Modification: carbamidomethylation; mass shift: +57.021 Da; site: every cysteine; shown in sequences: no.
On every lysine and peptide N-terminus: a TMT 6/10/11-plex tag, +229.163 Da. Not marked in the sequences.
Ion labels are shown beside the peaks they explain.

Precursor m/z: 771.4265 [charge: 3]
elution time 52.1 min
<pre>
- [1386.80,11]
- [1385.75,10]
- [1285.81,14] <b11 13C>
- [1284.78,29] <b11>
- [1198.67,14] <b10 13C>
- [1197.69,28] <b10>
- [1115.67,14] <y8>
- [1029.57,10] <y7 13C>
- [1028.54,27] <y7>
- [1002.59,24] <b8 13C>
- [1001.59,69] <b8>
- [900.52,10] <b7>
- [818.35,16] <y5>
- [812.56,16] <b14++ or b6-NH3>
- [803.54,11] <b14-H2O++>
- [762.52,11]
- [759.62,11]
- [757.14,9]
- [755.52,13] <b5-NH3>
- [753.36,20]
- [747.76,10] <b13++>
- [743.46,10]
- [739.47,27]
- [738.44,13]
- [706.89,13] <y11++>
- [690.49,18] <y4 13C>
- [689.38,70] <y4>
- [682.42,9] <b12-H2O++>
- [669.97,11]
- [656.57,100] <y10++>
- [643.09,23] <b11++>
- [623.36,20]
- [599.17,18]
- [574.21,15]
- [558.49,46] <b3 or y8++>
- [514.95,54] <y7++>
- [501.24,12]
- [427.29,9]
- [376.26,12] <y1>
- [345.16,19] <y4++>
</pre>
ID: LSQVN[Deamidated]GATPVSPIEPESK (0.80)

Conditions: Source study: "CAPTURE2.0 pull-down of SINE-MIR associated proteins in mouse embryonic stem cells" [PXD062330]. The sample was taken from Mus musculus. Experimental condition: strain: embryonic stem cells; material: cells; extract: CAPTURE2.0 biotin pull-down (biotinylated dCas9 with MIR-targeting sgRNAs). The protease here was trypsin. Instrument and fragmentation method: Orbitrap Eclipse, CID. The fragment scans are low resolution (about ±0.5 m/z).